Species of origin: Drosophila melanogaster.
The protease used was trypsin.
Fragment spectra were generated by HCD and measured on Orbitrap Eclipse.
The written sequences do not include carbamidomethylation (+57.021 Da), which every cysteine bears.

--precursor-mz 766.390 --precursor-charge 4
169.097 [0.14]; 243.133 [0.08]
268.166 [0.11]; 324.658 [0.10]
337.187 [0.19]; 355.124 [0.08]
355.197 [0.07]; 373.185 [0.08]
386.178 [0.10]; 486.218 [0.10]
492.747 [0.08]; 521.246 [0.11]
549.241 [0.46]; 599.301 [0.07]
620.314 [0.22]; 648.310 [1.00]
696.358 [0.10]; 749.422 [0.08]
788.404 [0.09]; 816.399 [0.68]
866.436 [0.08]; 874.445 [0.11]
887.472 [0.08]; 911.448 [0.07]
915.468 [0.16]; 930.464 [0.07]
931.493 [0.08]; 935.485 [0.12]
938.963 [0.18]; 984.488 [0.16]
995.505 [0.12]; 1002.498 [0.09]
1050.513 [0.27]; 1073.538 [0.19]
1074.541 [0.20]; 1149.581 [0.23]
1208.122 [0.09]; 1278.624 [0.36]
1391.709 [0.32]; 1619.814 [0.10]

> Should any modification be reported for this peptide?
No modification to report.

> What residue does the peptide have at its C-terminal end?
Lysine, symbol K.

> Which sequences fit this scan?
RDNYVPAVSALEQDIIEVDADTKEMLK
Match probability: 99%

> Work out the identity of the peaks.
749.422 = y6, 935.485 = y8, 1050.513 = y9, 1149.581 = y10, 1278.624 = y11, 1391.709 = y12, 696.358 = y12^2+, 1619.814 = y14, 874.445 = y15^2+, 938.963 = y16^2+, 995.505 = y17^2+, 1074.541 = y19^2+, 1208.122 = y22^2+, 386.178 = b3, 549.241 = b4, 648.310 = b5, 324.658 = b5^2+, 373.185 = b6^2+, 816.399 = b7, 915.468 = b8, 1002.498 = b9, 1073.538 = b10, 984.488 = b9-18, 492.747 = b9-18^2+, 521.246 = a4, 620.314 = a5, 788.404 = a7, 887.472 = a8, 169.097 = internal-PA, 243.133 = internal-LE, 268.166 = internal-VPA, 355.197 = internal-PAVS, 486.218 = internal-LEQD

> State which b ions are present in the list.
b3, b4, b5, b6, b7, b8, b9 and b10.

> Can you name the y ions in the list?
y6, y8, y9, y10, y11, y12, y14, y15, y16, y17, y19 and y22.